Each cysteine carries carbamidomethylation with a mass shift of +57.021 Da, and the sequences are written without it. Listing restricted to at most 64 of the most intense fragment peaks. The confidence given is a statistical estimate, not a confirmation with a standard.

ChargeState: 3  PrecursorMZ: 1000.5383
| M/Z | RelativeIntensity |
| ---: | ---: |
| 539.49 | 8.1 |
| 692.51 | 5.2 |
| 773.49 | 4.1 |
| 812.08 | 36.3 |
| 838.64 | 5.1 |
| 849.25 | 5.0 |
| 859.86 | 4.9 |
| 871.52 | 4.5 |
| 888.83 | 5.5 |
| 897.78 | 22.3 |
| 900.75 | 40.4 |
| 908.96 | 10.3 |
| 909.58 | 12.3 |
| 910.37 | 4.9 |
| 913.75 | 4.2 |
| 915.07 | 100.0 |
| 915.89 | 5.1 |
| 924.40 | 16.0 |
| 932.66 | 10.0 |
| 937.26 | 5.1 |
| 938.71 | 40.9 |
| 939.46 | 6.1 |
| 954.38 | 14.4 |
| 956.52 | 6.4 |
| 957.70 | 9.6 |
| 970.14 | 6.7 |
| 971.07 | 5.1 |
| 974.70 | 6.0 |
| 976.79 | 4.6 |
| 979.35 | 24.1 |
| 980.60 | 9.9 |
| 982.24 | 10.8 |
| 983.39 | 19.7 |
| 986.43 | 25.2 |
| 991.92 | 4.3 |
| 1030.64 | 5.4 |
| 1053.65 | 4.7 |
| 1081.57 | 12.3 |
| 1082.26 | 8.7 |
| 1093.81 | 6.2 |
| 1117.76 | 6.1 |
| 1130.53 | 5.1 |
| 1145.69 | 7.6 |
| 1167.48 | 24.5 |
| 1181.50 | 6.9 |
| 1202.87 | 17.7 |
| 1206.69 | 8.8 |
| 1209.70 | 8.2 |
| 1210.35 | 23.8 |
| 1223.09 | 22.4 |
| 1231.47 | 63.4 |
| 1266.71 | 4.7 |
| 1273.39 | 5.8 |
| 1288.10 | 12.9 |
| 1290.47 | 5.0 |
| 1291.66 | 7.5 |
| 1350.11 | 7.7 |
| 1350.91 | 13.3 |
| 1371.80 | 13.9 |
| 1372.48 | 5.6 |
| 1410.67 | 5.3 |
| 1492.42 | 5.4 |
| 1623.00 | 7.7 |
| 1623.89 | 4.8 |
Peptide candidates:
1. SVAPALGAGNGVVLK[Carbamyl]PHEETPICGGTLIAK: tentative, 40%
2. anything else: tentative, 60%
Observed mass: 2998.593 Da
Identified fragments: b6 (539.49), y15(2+) (812.08), b10 (838.64), y16(2+) (897.78), y27(3+) (915.07), y9 (932.66), y28(3+) (938.71), y17(2+) (954.38), b20(2+) (986.43), y20(2+) (1081.57), y11 (1130.53), y22(2+) (1167.48), y23(2+) (1202.87), b14 (1206.69), y24(2+) (1231.47), y25(2+) (1288.10), y27(2+) (1371.80), y15 (1623.00), y15 M+1 (1623.89)

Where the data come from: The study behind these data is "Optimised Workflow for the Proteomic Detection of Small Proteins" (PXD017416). The sample is from Bacillus subtilis subsp. subtilis str. 168. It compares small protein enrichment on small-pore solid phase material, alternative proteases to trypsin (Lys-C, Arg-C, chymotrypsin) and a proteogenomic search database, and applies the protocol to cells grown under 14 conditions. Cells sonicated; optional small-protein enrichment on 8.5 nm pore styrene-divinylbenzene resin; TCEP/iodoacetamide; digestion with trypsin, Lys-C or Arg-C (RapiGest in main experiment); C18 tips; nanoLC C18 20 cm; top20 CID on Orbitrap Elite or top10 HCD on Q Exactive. Sample details: strain: 168 trp+; material: cells; extract: Lys-C digest; method: LTQ Orbitrap Elite, CID. Digestion: trypsin. Fragmentation = CID. The fragment scans are low resolution (about ±0.5 m/z).